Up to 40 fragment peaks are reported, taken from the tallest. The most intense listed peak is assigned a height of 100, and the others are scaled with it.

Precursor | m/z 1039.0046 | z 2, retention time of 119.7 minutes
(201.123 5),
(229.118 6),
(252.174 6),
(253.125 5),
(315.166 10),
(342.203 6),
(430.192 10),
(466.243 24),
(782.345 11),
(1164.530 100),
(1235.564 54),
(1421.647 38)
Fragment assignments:
ion	m/z
y4	466.243
y7	782.345
y11	1164.530
y12	1235.564
y13	1421.647
b2	201.123
b3	315.166
int LD	229.118
int LDL	342.203
int SNLD	430.192
Shortlist:
1. ISNLDLWAPVADSNDYGAR (90%)
Modified residues: none
Precursor error: +1.6 ppm
Share of listed intensity explained: 96%
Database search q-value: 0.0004
Order taken from the database: I1-S2, L4-L6, P9-D12, S13-D15, Y16-R19

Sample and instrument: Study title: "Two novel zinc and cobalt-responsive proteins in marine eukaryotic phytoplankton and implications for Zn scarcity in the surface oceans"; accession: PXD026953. Experimental condition: organism: Thalassiosira pseudonana; strain: CCMP1335; material: whole cells; treatment: cobalt added (no zinc); time: log phase; medium: EDTA-buffered trace metal seawater medium. Cleaved with trypsin. Mass spectrometer: Q Exactive.